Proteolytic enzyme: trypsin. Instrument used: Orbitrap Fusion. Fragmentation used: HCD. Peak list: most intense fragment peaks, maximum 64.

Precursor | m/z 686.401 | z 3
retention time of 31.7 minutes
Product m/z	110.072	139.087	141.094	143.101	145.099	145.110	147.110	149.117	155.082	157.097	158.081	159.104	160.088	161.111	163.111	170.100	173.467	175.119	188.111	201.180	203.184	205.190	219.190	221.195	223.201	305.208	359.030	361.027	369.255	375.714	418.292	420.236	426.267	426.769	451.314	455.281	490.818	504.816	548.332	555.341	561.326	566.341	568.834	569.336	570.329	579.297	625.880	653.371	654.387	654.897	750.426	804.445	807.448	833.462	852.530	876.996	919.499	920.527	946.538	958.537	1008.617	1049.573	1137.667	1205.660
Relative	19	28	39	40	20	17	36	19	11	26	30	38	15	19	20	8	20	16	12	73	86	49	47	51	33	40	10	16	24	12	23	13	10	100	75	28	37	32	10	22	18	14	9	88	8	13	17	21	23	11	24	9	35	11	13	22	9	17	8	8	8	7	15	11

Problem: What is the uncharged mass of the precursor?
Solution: First m/z − 1.00728, then × 3: 2056.181 Da.

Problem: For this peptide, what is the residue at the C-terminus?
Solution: Lysine (K).

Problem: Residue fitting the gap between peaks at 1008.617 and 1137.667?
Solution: A gap of 129.050 fits glutamate (E), residue mass 129.043.

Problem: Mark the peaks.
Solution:
451.314 y1 +K[iTRAQ8plex]
566.341 y2 +D
653.371 y3 +S
750.426 y4 +P
375.714 y4^2
807.448 y5 +G
920.527 y6 +L
1049.573 y7 +E
1205.660 y9 +GV
369.255 b1^2 +[iTRAQ8plex]-K[iTRAQ8plex]
852.530 b2 +D
426.769 b2^2
455.281 b3^2 +G
1008.617 b4 +V
504.816 b4^2
1137.667 b5 +E
569.336 b5^2
625.880 b6^2 +L
654.387 b7^2 +G
548.332 y2-H2O
305.208 tag ion

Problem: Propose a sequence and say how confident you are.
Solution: {"[iTRAQ8plex]-K[iTRAQ8plex]DGVELGPSDK[iTRAQ8plex]": 0.99}